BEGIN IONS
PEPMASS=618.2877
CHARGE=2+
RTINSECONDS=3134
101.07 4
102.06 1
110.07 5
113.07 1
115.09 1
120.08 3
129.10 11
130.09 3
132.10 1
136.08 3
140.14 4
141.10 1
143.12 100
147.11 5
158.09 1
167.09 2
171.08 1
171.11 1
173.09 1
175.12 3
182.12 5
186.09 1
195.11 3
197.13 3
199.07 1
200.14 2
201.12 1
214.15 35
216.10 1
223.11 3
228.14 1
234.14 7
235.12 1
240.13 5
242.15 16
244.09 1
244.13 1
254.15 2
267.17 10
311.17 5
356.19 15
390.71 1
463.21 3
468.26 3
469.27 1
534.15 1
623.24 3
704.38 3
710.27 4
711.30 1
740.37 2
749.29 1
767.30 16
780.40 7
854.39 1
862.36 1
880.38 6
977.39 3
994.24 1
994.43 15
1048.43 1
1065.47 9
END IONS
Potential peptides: {"[Carbamidomethyl]-IANLGSC[Carbamidomethyl]NDSK": 0.85, "something unlisted": 0.15}
Modifications: carbamidomethylation on the N-terminus and carbamidomethylation on C7 | Molecular formula: C48H82N16O20S | Error: -0.3 ppm | Explained intensity: 73% | Bond coverage: 9 of 10 | Species: Homo sapiens | Neutral mass: 1234.561 Da | Order taken from the database: N8-D9
Peaks accounted for: 129.10 [y1-H2O], 130.09 [y1-NH3], 143.12 [a1], 147.11 [y1], 158.09 [internal-AN-CO], 171.11 [b1], 186.09 [internal-AN], 200.14 [internal-NL-CO], 214.15 [a2], 228.14 [internal-NL], 234.14 [y2], 242.15 [b2], 356.19 [b3], 463.21 [y4], 469.27 [b4], 623.24 [y5], 710.27 [y6], 749.29 [y7-H2O], 767.30 [y7], 880.38 [y8], 977.39 [y9-NH3], 994.43 [y9], 1048.43 [y10-NH3], 1065.47 [y10]

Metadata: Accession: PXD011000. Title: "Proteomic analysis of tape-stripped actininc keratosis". Sampled organism(s): Homo sapiens. The sample: material: skin stratum corneum (tape strip); clinical group: actinic keratosis lesion. The proteins had been digested by trypsin. Fragmentation by HCD; spectra measured on Q Exactive.